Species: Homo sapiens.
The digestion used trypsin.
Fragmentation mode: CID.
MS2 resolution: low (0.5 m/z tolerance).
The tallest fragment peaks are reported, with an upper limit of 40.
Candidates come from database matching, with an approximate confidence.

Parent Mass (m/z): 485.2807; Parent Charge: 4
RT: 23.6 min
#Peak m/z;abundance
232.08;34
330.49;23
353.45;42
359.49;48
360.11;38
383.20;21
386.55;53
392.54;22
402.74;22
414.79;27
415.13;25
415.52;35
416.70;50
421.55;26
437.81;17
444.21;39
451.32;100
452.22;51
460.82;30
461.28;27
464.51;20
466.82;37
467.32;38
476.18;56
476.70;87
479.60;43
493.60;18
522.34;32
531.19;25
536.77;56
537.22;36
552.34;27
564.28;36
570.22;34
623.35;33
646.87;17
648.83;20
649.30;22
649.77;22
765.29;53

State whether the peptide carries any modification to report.
Yes. Modification entry: a TMTpro tag on the N-terminus and a TMTpro tag on K12.

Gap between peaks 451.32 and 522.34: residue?
gap=71.02; residue=alanine (A); residue mass=71.04

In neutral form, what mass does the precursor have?
Subtract 1.00728 from the m/z and multiply the result by 4: 1937.094 Da.

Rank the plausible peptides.
(tmtpro)-FTRPEHLGSSAK(tmtpro) [secure, 98%]

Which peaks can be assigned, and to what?
b8+++ 415.13 | b9+++ 444.21 | y1 451.32 | y2 522.34 | b6++ 536.77

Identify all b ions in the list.
b6, b8 and b9.

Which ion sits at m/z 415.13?
Peak m/z 415.13 -> b8+++: the first 8 residues (FTRPEHLG), charge 3+.

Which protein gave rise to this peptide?
Ubiquitin carboxyl-terminal hydrolase 51 (USP51, Q70EK9), residues 556 to 567 (shared; other genes: 2).

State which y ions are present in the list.
y1 and y2.